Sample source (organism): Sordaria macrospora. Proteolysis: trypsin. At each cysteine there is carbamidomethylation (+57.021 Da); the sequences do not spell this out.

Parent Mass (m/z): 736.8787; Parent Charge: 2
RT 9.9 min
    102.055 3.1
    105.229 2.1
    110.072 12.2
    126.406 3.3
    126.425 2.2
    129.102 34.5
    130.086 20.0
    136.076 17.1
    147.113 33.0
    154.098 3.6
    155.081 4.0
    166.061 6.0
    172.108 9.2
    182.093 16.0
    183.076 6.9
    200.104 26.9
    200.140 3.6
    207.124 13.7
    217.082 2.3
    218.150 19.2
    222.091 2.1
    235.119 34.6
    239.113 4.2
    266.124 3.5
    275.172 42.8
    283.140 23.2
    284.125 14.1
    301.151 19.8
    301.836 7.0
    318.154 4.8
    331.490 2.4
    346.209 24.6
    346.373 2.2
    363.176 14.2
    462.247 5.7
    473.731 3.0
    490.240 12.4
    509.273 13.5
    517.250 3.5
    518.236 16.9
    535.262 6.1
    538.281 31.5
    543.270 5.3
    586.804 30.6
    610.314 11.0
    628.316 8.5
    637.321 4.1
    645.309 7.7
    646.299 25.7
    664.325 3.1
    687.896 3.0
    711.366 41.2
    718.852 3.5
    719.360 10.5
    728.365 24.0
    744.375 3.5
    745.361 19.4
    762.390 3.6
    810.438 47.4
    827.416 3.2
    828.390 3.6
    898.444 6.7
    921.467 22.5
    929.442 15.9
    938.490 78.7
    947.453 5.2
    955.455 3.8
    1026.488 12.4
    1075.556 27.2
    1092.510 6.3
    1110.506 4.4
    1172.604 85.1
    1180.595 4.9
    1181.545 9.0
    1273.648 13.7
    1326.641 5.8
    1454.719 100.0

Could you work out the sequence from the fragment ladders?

Given a precursor m/z of 736.8787 and a charge of 2+, the neutral mass equals 1471.743 Da.

y-ion ladder, read starting at the C-terminus, from H2O plus a proton (19.018):
y1 147.113: +128.095 = K
y2 218.150: +71.037 = A
y3 275.172: +57.022 = G
y4 346.209: +71.037 = A
y5 509.273: +163.064 = Y
y6 610.314: +101.041 = T
y7 711.366: +101.052 = T
y8 810.438: +99.072 = V
y9 938.490: +128.052 = Q
y10 1075.556: +137.066 = H
y11 1172.604: +97.048 = P
y12 1273.648: +101.044 = T
Beyond the last y ion, up to the whole peptide (MH+): 199.10 = maybe A + Q; order not shown

The b series goes from the N-terminus, and its starting value is a proton (1.007):
b2 200.104: +199.097 = maybe A + Q; order not shown
b3 301.151: +101.047 = T
b5 535.262: +234.111 = maybe A + Y, or F + S, or H + P; order not shown
b7 762.390: +227.128 = maybe A + R, or L/I + N, or Q + V; order not shown
b 1326.641: +564.251 = a gap, left open
From the last b ion to the whole peptide (MH+, less water): 128.10 = K

Sequence with mass gaps: <gap 199.097>TPHQVTTYAGAK.

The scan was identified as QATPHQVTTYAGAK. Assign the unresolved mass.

- QA: calculated 199.096, observed 199.097
The peptide's calculated mass is 1471.742 Da.

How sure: near certain, 99%
Explained peaks: 110.07 is H immonium | 129.10 is y1-H2O | 130.09 is y1-NH3 | 136.08 is Y immonium | 147.11 is y1 | 172.11 is a2 | 182.09 is b2-H2O | 183.08 is b2-NH3 | 200.10 is b2 | 200.14 is y2-H2O | 207.12 is internal PH-CO | 218.15 is y2 | 235.12 is internal PH | 266.12 is internal HQ | 275.17 is y3 | 283.14 is b3-H2O | 284.13 is b3-NH3 | 301.15 is b3 | 346.21 is y4 | 363.18 is internal PHQ | 462.25 is internal PHQV | 509.27 is y5 | 517.25 is b5-H2O | 518.24 is b5-NH3 | 535.26 is b5 | 538.28 is y10^2+ | 586.80 is y11^2+ | 610.31 is y6 | 645.31 is b6-H2O | 646.30 is b6-NH3 | 711.37 is y7 | 728.37 is precursor-NH3^2+ | 744.38 is b7-H2O | 745.36 is b7-NH3 | 762.39 is b7 | 810.44 is y8 | 921.47 is y9-NH3 | 938.49 is y9 | 947.45 is b9-NH3 | 1075.56 is y10 | 1172.60 is y11 | 1181.55 is b11-NH3 | 1273.65 is y12 | 1326.64 is b13